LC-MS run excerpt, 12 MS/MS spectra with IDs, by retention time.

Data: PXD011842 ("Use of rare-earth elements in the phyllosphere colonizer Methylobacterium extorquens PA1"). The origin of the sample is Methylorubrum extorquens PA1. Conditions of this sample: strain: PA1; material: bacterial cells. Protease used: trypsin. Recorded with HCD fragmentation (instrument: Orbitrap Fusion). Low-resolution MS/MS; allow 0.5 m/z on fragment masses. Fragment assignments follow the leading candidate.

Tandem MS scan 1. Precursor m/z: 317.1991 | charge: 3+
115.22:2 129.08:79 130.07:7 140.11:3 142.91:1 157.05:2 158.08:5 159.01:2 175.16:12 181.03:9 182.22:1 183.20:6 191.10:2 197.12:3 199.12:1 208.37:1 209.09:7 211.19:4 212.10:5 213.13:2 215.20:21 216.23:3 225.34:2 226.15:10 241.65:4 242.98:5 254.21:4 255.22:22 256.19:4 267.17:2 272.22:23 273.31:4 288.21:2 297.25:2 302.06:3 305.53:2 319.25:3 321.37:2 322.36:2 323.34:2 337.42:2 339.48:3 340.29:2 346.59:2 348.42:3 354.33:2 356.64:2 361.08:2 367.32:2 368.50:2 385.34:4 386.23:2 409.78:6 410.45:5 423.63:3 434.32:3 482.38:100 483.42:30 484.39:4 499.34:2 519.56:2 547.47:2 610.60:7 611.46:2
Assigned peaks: 175.16 -> y1; 272.22 -> y2; 385.34 -> y3; 482.38 -> y4; 254.21 -> y2-H2O; 255.22 -> y2-NH3; 215.20 -> a2; 483.42 -> y4 M+1
Likeliest peptide: IEPKPLPR (99%)
PTMs: none

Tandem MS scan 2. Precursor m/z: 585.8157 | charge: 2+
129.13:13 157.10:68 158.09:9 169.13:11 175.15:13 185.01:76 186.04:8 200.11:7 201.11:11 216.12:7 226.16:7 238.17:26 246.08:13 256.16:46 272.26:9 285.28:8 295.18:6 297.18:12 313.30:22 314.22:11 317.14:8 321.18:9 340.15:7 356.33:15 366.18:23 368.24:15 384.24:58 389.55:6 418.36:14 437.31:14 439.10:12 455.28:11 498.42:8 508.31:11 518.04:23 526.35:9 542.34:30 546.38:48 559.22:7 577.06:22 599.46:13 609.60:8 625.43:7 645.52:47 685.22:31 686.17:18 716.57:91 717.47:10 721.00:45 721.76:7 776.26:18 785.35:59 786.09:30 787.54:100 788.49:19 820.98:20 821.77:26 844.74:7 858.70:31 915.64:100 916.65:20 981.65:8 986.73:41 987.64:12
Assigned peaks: 175.15 -> y1; 246.08 -> y2; 317.14 -> y3; 418.36 -> y4; 546.38 -> y5; 645.52 -> y6; 716.57 -> y7; 787.54 -> y8; 858.70 -> y9; 915.64 -> y10; 986.73 -> y11; 542.34 -> y12++; 185.01 -> b2; 256.16 -> b3; 313.30 -> b4; 384.24 -> b5; 455.28 -> b6; 526.35 -> b7; 625.43 -> b8; 238.17 -> b3-H2O; 295.18 -> b4-H2O; 366.18 -> b5-H2O; 437.31 -> b6-H2O; 508.31 -> b7-H2O; 285.28 -> a4; 356.33 -> a5; 498.42 -> a7; 157.10 -> a2 or y1-H2O; 577.06 -> precursor-H2O++; 717.47 -> y7 M+1; 788.49 -> y8 M+1; 916.65 -> y10 M+1; 987.64 -> y11 M+1
Likeliest peptide: SPAGAAAVQTAAR (99%)
PTMs: none

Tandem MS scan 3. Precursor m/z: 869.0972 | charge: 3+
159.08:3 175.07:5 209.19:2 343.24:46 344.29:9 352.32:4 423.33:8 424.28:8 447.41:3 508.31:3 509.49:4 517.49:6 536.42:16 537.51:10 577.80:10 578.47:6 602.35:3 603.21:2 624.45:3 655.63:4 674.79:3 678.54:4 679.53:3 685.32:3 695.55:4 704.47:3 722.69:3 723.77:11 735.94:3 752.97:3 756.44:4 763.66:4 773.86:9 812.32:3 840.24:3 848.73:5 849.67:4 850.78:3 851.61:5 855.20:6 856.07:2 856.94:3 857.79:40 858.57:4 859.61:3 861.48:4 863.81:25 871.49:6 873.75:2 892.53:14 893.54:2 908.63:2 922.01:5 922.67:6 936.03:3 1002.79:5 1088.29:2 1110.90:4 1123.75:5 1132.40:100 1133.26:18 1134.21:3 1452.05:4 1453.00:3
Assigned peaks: 175.07 -> y1; 343.24 -> y3; 892.53 -> y8; 1002.79 -> y18++; 773.86 -> y21+++; 159.08 -> b2; 602.35 -> b6; 577.80 -> b11++; 857.79 -> b16++; 922.01 -> b17++; 1132.40 -> b21++; 893.54 -> y8 M+1
Likeliest peptide: ASETGRPARVEPTFVDEPAHDPAR (90%)
PTMs: none

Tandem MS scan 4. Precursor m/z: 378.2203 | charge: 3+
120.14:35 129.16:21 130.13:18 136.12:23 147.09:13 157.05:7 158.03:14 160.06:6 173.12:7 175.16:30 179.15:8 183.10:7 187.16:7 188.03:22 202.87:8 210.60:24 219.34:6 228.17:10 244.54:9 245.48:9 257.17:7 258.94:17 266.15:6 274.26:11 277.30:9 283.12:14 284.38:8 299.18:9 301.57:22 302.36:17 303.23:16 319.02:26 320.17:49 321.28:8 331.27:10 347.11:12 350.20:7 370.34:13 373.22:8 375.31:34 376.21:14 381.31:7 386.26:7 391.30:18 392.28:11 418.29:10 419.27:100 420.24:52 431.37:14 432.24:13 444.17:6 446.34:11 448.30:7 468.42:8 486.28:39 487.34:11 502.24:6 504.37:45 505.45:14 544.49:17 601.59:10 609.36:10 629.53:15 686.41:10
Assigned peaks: 175.16 -> y1; 274.26 -> y2; 375.31 -> y3; 504.37 -> y4; 320.17 -> b2; 419.27 -> b3; 258.94 -> b4++; 257.17 -> y2-NH3; 391.30 -> a3; 136.12 -> imm Y; 505.45 -> y4 M+1
Likeliest peptide: YRVPLETVR (99%)
PTMs: none

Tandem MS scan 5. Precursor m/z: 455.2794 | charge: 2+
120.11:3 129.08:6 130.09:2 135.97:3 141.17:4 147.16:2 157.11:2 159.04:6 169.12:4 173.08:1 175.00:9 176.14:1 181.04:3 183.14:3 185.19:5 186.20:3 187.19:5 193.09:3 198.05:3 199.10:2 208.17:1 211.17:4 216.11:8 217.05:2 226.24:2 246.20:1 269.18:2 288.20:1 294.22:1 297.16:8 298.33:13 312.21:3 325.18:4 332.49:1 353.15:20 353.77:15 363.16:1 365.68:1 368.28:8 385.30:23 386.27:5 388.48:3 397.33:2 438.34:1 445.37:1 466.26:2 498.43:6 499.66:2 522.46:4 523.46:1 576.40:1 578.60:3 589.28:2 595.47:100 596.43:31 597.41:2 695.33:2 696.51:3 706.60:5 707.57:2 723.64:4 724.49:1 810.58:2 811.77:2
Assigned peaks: 175.00 -> y1; 385.30 -> y3; 498.43 -> y4; 595.47 -> y5; 723.64 -> y6; 187.19 -> b2; 368.28 -> y3-NH3; 169.12 -> b2-H2O; 297.16 -> b3-H2O; 298.33 -> y5++ or b3-NH3; 386.27 -> y3 M+1; 596.43 -> y5 M+1; 724.49 -> y6 M+1
Likeliest peptide: VSQPLPIR (99%)
PTMs: none

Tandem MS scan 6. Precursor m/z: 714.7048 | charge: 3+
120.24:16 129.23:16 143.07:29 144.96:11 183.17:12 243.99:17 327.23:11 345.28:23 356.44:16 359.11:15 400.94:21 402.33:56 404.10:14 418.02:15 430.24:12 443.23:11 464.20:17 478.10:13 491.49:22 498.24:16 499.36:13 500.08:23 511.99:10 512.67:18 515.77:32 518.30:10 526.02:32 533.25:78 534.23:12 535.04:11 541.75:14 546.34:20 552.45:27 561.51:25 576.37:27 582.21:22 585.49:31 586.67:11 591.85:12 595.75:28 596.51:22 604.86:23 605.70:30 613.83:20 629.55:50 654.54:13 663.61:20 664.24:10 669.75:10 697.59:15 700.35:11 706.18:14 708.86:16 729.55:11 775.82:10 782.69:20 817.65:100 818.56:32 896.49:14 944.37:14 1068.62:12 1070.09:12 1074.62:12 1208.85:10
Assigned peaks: 345.28 -> y3; 402.33 -> y4; 515.77 -> y5; 629.55 -> y6; 359.11 -> y7++; 817.65 -> y8; 1074.62 -> y11; 896.49 -> b8; 1068.62 -> b10; 585.49 -> b11++; 613.83 -> b12++; 663.61 -> b13++; 526.02 -> b10-H2O++; 654.54 -> b13-H2O++; 327.23 -> b6++ or y3-H2O; 576.37 -> y17+++ or b11-H2O++; 708.86 -> precursor-H2O+++; 818.56 -> y8 M+1
Likeliest peptide: AVM(+15.99)VVHNETATGVTSNIGAVR (98%)
PTMs: oxidation on M3

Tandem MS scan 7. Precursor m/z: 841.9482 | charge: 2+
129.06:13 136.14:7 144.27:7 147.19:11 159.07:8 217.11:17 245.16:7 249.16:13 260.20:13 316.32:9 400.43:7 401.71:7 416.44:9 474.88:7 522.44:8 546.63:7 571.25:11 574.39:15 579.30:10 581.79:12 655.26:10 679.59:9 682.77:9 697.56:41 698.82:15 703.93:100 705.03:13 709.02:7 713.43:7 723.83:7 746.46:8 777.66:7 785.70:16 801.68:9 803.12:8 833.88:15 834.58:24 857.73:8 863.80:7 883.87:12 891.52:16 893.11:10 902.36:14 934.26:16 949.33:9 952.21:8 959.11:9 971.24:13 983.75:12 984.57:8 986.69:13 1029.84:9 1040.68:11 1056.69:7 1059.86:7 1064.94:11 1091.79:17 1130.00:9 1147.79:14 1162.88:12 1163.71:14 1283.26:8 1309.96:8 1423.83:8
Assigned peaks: 147.19 -> y1; 260.20 -> y2; 697.56 -> y6; 834.58 -> y7; 891.52 -> y8; 1091.79 -> y10; 546.63 -> y10++; 1309.96 -> y12; 703.93 -> y13++; 785.70 -> y14++; 986.69 -> b9; 1423.83 -> b13; 574.39 -> b5-H2O; 249.16 -> a2; 655.26 -> b12++ or y12++; 679.59 -> b6 or y6-H2O; 1162.88 -> y11 or b11-H2O; 833.88 -> precursor-NH3++; 136.14 -> imm Y
Likeliest peptide: IYPFASIGHPPQDLK (99%)
PTMs: none

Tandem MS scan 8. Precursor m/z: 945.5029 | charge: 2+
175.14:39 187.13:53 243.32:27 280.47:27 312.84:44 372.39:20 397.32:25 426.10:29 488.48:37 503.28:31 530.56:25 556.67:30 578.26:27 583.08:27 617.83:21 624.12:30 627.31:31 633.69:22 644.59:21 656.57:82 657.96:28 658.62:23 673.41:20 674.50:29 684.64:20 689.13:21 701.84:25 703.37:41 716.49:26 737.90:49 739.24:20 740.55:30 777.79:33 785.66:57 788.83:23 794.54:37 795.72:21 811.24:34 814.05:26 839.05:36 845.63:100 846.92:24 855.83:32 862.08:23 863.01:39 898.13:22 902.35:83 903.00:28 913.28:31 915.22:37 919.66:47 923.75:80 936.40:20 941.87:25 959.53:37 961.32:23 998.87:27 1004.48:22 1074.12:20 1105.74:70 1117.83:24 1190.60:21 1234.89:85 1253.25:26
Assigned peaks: 175.14 -> y1; 656.57 -> y6; 785.66 -> y7; 845.63 -> y14++; 1105.74 -> b9; 1234.89 -> b10; 530.56 -> y9-H2O++; 397.32 -> b4-H2O
Likeliest peptide: AETLREIYEEPVTLAR (90%)
PTMs: none

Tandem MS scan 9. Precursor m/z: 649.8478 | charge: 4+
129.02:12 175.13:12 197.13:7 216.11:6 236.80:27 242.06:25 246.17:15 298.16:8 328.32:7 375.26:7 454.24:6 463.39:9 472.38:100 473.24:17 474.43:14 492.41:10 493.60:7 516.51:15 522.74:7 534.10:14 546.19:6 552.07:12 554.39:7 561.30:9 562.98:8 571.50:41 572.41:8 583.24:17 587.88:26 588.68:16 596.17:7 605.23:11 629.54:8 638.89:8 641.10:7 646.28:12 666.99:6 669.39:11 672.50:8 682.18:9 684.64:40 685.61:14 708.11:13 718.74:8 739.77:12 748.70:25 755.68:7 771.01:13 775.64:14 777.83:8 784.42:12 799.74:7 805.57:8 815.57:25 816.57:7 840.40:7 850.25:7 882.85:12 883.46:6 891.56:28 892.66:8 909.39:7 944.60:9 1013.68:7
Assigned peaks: 175.13 -> y1; 246.17 -> y2; 375.26 -> y3; 472.38 -> y4; 236.80 -> y4++; 571.50 -> y5; 684.64 -> y6; 815.57 -> y7; 605.23 -> b11++; 669.39 -> b12++; 891.56 -> b17++; 748.70 -> b14++ or b7-H2O; 473.24 -> y4 M+1; 572.41 -> y5 M+1; 685.61 -> y6 M+1; 816.57 -> y7 M+1
Likeliest peptide: KLPDKAIDVIDETGASQMLVPEAR (99%)
PTMs: none

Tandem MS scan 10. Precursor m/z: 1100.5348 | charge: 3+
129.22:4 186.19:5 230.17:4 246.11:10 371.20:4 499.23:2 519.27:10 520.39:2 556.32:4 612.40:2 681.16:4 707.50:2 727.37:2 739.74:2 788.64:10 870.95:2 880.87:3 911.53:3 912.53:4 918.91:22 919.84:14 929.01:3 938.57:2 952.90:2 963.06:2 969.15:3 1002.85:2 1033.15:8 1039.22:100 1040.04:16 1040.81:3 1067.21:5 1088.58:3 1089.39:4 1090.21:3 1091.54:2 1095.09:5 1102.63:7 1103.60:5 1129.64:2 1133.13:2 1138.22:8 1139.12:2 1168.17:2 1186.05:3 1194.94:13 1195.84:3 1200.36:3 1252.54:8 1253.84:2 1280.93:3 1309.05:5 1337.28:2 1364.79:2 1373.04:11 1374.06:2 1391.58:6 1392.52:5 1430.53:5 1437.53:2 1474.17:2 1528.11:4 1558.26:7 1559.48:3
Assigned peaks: 246.11 -> y2; 519.27 -> y5; 788.64 -> y15++; 1067.21 -> y20++; 1102.63 -> y21++; 1138.22 -> y22++; 1194.94 -> y23++; 1252.54 -> y24++; 1373.04 -> y26++; 1430.53 -> y27++; 1039.22 -> y30+++; 186.19 -> b2; 556.32 -> b6; 912.53 -> b9; 911.53 -> b18++; 520.39 -> y5 M+1
Likeliest peptide: GKPASDQLDLAAEMLALPGNRDTTAEDGTDAR (99%)
PTMs: none

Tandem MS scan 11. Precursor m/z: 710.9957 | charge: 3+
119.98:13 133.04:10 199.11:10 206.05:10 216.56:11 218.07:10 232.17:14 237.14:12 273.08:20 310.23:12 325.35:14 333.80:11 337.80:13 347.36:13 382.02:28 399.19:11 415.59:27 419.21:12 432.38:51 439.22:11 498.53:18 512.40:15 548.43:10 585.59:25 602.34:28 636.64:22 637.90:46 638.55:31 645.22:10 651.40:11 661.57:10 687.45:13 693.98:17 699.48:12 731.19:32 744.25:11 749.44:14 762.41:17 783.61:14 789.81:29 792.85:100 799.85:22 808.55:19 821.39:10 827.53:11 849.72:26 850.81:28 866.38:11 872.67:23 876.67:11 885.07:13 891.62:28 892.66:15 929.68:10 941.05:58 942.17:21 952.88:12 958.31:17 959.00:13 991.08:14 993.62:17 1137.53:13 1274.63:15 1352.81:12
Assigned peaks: 232.17 -> y2; 432.38 -> y4; 602.34 -> y6; 762.41 -> y7; 382.02 -> y7++; 891.62 -> y8; 1137.53 -> y10; 1274.63 -> y11; 637.90 -> y11++; 687.45 -> y12++; 744.25 -> y13++; 792.85 -> y14++; 849.72 -> y15++; 929.68 -> y16++; 958.31 -> y17++; 548.43 -> b5; 645.22 -> b6; 850.81 -> b15++; 199.11 -> b2-H2O; 119.98 -> imm F; 892.66 -> y8 M+1
Likeliest peptide: ESGC(+57.02)NPLVHFVEC(+57.02)GLAEGR (99%)
PTMs: carbamidomethylation on C4 and carbamidomethylation on C13

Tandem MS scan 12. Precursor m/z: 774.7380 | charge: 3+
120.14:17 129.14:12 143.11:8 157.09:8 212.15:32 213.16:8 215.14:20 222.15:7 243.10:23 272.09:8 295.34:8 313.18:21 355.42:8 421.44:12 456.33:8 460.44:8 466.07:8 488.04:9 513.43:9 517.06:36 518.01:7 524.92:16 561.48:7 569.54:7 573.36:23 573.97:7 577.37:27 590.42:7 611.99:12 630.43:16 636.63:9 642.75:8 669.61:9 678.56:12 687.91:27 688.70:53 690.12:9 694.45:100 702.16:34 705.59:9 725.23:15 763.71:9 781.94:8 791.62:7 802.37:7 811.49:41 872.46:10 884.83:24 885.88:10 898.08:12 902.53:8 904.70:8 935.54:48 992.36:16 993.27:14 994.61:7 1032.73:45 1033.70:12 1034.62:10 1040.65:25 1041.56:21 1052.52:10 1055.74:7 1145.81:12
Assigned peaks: 577.37 -> y5; 705.59 -> y6; 935.54 -> y8; 1032.73 -> y9; 517.06 -> y9++; 1145.81 -> y10; 573.36 -> y10++; 702.16 -> y12++; 884.83 -> y15++; 1040.65 -> y18++; 243.10 -> b2; 694.45 -> b12++; 157.09 -> y1-H2O; 902.53 -> b8-H2O; 215.14 -> a2; 992.36 -> y17++ or b18-H2O++; 120.14 -> imm F; 1033.70 -> y9 M+1
Likeliest peptide: LEPNTFAFEQLPMVKPTGFR (90%)
PTMs: none